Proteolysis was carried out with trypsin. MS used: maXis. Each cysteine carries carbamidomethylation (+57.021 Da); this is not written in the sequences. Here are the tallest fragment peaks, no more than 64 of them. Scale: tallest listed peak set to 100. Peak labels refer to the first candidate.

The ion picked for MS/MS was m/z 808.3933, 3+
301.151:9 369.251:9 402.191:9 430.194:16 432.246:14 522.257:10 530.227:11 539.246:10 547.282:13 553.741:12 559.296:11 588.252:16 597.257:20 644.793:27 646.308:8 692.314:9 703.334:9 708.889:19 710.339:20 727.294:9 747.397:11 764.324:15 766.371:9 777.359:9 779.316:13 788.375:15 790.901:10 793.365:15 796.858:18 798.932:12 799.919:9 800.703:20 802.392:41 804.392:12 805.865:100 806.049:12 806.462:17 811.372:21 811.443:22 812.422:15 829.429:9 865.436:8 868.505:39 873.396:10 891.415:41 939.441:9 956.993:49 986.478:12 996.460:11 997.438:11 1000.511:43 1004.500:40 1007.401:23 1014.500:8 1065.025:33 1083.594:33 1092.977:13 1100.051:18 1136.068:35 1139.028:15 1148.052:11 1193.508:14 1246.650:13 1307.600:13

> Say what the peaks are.
y4 = 547.282 | y6 = 804.392 | y7 = 891.415 | y8 = 1004.500 | y9^2 = 559.296 | y12^2 = 708.889 | b6 = 764.324 | b8 = 1007.401 | b9^2 = 553.741 | b10 = 1193.508 | b10^2 = 597.257 | b12^2 = 710.339 | b17^2 = 996.460 | b19^2 = 1139.028 | y7-18 = 873.396 | b10-18^2 = 588.252 | b11-18^2 = 644.793 | precursor-18^3 = 802.392 | QDVS internal = 430.194

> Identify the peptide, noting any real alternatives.
1. RYEAEDQDVSLLLSEQDREK | 99%

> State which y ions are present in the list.
y4, y6, y7, y8, y9 and y12.

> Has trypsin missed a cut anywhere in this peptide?
Uncut after R1 and R18; total 2.

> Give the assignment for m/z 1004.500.
The m/z 1004.500 peak is y8, meaning the last 8 residues (LSEQDREK), charge 1+.